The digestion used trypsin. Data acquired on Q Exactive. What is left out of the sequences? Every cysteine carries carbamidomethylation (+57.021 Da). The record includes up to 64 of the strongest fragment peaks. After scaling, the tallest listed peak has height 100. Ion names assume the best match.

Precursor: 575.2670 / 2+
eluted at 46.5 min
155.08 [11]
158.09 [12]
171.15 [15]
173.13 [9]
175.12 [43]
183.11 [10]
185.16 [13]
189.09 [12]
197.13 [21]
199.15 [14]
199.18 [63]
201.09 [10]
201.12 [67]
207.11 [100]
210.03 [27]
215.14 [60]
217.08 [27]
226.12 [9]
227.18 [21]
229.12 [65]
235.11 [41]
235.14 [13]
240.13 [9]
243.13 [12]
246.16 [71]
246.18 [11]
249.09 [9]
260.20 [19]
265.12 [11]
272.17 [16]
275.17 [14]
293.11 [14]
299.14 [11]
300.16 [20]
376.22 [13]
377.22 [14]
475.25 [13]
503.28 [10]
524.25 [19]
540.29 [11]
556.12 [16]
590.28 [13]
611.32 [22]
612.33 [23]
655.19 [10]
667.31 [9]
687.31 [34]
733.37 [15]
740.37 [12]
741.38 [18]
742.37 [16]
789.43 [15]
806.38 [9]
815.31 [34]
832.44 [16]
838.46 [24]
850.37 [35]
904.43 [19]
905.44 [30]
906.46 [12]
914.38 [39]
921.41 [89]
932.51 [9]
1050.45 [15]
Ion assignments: 175.12: y1, 246.16: y2, 524.25: y4, 687.31: y5, 850.37: y6, 921.41: y7, 1050.45: y8, 229.12: b2, 300.16: b3, 158.09: y1-NH3, 201.12: a2
First choice: VEAYYYDAR, confident, 99%
Mods: none | Elemental formula: C53H72N12O17 | Theoretical neutral mass: 1148.5138 Da | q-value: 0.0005